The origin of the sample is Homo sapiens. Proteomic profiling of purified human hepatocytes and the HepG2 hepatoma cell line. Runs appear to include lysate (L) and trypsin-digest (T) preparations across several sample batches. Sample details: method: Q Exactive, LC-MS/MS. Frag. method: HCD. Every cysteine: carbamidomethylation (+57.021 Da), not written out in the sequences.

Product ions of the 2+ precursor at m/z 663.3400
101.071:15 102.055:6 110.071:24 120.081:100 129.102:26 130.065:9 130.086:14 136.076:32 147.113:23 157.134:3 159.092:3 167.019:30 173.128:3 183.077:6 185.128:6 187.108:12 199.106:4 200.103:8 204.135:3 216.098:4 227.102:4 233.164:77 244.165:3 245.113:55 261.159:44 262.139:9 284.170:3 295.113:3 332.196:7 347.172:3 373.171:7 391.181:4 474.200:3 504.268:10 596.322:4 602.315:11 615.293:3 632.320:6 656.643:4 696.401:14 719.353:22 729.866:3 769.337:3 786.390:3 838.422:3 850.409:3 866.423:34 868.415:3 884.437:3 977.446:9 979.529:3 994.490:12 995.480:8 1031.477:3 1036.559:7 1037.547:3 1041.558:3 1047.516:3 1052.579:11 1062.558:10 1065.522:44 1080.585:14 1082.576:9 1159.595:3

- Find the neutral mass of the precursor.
  The m/z less the proton mass (1.00728), all multiplied by 2, is 1324.665 Da.

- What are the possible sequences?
  FLAQFSQLEDK, probability 99%

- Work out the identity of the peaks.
  - 120.081: immonium F
- 233.164: a_2
- 245.113: y_2-17
- 1065.522: y_9
- 261.159: b_2
- 866.423: y_7
- 129.102: y_1-18
- 147.113: y_1
- 719.353: y_6
- 101.071: immonium Q
- 130.086: y_1-17
- 994.490: y_8
- 504.268: y_4
- 262.139: y_2
- 200.103: internal AQ
- 332.196: b_3
- 373.171: y_3-18
- 102.055: immonium E
- 185.128: internal LA
- 632.320: y_5
- 216.098: internal SQ
- 391.181: y_3
- 157.134: internal LA-28
- 1047.516: b_9-17
- 347.172: internal AQF
- 615.293: y_5-17